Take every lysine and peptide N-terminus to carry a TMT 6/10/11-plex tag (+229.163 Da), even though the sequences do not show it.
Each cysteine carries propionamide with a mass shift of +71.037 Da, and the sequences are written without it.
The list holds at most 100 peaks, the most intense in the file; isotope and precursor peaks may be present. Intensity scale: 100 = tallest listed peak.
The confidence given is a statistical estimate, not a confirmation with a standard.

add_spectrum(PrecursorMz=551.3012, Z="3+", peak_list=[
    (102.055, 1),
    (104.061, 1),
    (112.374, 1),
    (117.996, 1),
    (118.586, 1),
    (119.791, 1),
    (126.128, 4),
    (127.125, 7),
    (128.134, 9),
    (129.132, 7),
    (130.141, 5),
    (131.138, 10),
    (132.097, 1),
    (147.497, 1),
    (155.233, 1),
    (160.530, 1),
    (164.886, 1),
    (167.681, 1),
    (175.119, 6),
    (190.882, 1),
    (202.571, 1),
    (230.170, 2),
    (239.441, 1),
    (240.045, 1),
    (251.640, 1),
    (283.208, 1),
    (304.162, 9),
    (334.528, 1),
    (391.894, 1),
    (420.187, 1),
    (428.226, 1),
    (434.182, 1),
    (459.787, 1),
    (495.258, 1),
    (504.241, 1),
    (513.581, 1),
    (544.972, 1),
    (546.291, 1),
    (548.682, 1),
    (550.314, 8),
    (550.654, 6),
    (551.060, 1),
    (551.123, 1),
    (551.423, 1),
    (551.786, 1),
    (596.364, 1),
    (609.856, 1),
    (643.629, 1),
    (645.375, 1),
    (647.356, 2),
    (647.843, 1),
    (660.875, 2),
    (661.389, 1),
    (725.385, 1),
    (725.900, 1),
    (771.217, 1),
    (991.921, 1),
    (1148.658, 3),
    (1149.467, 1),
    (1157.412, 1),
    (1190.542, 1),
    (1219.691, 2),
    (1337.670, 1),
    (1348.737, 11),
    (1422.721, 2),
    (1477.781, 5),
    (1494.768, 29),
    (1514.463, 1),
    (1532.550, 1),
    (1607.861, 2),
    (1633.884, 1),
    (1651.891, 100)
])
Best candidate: ETTKTEAEER
How sure: 0.99
Modifications: only the fixed ones | Mass error: -0.8 ppm | Intensity explained: 69% | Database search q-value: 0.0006 | Protein match: Protein FAM171B (Fam171b, Q14CH0) | Protein positions: 441-450 | Protein's organism: Mus musculus | Neutral mass: 1650.882 Da
Labelled peaks:
imm E	102.055
tag reporter	126.128
tag reporter	127.125
tag reporter	128.134
tag reporter	129.132
tag reporter	130.141
tag reporter	131.138
y1	175.119
cleaved tag	230.170
y2	304.162
b4++	459.787
y4	504.241
b6	1148.658
b7	1219.691
b8	1348.737
b9	1477.781
prec	1651.891

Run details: Source organism: Mus musculus. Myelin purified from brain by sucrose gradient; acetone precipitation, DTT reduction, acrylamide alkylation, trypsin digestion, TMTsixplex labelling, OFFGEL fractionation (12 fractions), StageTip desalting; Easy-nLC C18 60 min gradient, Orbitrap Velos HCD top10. Sample details: material: brain myelin; mixed conditions: wild type and FA2H knockout at 6, 13 and 17 months. Proteins were subjected to digestion with trypsin. MS used: LTQ Orbitrap Velos. Fragment m/z values are singly charged equivalents where a charge could be assigned, and as recorded otherwise.